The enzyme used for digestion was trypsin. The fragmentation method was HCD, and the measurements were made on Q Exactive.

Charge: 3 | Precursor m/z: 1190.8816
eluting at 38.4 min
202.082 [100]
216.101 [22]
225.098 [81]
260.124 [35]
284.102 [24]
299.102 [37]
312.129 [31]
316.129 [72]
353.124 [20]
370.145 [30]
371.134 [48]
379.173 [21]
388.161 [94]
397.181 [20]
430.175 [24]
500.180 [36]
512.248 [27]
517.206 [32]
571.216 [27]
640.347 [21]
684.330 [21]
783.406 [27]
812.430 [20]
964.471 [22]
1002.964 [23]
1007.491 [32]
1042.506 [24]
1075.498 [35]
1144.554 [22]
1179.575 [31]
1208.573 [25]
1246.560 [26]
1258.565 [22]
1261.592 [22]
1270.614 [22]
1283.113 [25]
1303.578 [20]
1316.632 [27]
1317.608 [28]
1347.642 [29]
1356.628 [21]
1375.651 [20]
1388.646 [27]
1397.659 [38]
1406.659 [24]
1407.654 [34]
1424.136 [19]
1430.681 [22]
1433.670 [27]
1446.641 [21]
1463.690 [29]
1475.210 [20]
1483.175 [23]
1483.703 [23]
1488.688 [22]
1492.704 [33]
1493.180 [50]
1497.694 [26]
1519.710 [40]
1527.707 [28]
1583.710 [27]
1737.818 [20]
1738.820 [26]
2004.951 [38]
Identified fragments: 260.124 y3, 397.181 y4, 684.330 y7, 812.430 y8, 1042.506 y10, 1179.575 y11, 1316.632 y12, 1430.681 y13, 1737.818 y16, 1406.659 y25²⁺, 1463.690 y26²⁺, 1527.707 y28²⁺, 202.082 b2, 388.161 b3, 517.206 b4, 379.173 y4-H2O, 1347.642 y24-NH3²⁺, 1397.659 y25-H2O²⁺, 1483.175 y27-H2O²⁺, 1483.703 y27-NH3²⁺, 1583.710 y29-NH3²⁺, 370.145 b3-H2O, 371.134 b3-NH3, 500.180 b4-NH3, 571.216 b5-NH3, 225.098 internal SH, 312.129 internal SHS, 316.129 internal WE, 430.175 internal NWE, 1738.820 y16 isotope
Top hit: SNWEAGNTFTC[Carbamidomethyl]SVLHEGLHNHHTEKSLSHSPG, very likely
Modifications: carbamidomethylation on C11 | Chemical formula: C152H224N48O51S | Calculated mass: 3569.6131 Da | Error: +2.8 ppm | Share of listed intensity explained: 54% | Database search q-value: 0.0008 | Measured neutral mass: 3569.623 Da | Stretches of unproven order: S1-N2, A5-G6, T8-E16, G17-H19, T23-E24, S26-S28, S30-G32